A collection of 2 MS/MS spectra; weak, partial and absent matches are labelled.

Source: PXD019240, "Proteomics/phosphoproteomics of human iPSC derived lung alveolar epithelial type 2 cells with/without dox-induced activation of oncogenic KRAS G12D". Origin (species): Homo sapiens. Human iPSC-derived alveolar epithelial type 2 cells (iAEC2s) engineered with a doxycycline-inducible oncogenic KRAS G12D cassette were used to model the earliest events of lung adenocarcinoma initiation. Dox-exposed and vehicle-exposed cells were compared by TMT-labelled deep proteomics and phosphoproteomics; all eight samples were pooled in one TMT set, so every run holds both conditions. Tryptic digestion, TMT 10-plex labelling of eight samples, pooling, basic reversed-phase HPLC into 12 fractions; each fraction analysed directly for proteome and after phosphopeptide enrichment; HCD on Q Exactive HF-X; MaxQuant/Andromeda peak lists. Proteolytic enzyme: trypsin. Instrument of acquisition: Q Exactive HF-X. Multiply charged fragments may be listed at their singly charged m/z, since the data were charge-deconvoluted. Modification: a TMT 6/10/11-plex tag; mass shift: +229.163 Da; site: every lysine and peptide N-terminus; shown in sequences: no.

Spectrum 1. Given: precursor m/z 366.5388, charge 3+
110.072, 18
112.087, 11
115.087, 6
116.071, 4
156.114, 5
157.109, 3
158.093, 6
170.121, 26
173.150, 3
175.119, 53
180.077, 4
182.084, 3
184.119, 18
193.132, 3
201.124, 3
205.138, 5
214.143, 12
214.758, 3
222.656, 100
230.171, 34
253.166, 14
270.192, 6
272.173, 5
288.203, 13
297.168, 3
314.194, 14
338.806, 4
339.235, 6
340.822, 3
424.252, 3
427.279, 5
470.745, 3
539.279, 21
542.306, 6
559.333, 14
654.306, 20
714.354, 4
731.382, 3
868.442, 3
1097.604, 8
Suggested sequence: HGDDLRR (confidence 0.75); else something else (confidence 0.25)
Measured neutral mass: 1096.595 Da
Peak identities:
imm H	110.072
imm R-NH3	112.087
y1-H2O	157.109
y1-NH3	158.093
y1	175.119
b1++	184.119
y3-NH3++	214.143
y3++	222.656
cleaved tag	230.171
internal LR	270.192
y2-NH3	314.194
a1	339.235
b2	424.252
y3-NH3	427.279
b3	539.279
y4-NH3	542.306
y4	559.333
b4	654.306
y6-NH3	714.354
y6	731.382
parent	1097.604

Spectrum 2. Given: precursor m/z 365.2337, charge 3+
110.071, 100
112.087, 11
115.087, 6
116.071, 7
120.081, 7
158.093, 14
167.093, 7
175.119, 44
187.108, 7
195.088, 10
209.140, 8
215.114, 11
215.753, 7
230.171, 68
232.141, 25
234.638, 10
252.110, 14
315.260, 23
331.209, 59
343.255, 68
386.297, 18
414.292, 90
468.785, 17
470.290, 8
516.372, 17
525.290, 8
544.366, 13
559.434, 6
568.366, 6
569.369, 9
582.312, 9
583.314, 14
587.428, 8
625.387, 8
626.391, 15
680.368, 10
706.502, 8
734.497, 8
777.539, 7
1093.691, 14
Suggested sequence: LARAIYR isolated at M+2 (confidence 0.45); else LQPPPVGR isolated at M+1 (confidence 0.05); else something else (confidence 0.50)
The fragments do not clearly separate these candidates.
Measured neutral mass: 1092.679 Da (M+2 peak)
Peak identities under the best match:
imm R-NH3	112.087
y1-NH3	158.093
y1	175.119
cleaved tag	230.171
a1	315.260
b1	343.255
a2	386.297
b2	414.292